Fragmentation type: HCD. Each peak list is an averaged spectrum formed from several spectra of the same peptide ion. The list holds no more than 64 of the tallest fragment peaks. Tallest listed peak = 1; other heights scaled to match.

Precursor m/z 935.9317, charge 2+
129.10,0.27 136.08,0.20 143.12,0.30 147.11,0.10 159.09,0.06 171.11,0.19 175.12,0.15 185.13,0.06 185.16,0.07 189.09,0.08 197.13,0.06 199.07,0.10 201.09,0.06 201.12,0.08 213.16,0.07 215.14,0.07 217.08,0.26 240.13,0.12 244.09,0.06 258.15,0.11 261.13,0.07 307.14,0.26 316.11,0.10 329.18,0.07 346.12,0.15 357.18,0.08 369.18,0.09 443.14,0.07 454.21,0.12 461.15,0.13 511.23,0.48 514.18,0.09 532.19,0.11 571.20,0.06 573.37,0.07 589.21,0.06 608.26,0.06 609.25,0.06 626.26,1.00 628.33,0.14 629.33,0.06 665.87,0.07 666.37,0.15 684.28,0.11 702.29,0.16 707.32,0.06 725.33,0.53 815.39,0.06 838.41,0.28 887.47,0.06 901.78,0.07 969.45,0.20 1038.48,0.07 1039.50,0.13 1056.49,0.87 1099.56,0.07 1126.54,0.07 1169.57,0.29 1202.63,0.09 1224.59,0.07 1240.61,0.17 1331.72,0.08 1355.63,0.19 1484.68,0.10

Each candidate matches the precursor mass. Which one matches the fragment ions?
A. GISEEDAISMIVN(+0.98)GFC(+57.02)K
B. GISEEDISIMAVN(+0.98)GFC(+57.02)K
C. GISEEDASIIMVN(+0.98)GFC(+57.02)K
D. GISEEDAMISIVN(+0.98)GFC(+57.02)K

Answer A: GISEEDAISMIVN(+0.98)GFC(+57.02)K. b and y ions matched in the spectrum: 17 for A, 11 for B, 14 for C and 14 for D.

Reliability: firm, 99%
Fragment assignments: y5 at 626.26; y9 at 1056.49; y6 at 725.33; y4 at 511.23; a2 at 143.12; y10 at 1169.57; y7 at 838.41; y1-H2O at 129.10; int SE at 217.08; y2 at 307.14; y8 at 969.45; b2 at 171.11; y12 at 1355.63; y11 at 1240.61; b7 at 702.29; int SEE at 346.12; int SEED at 461.15; y3 at 454.21; b3-H2O at 240.13; b7-H2O at 684.28; b3 at 258.15; y1 at 147.11; int SE-H2O at 199.07; int EDA at 316.11; y13 at 1484.68; b4-H2O at 369.18; int IS at 201.12; int SE-CO at 189.09; int IV at 213.16; y9-H2O at 1038.48; int IV-CO at 185.16; int AI at 185.13; b8 at 815.39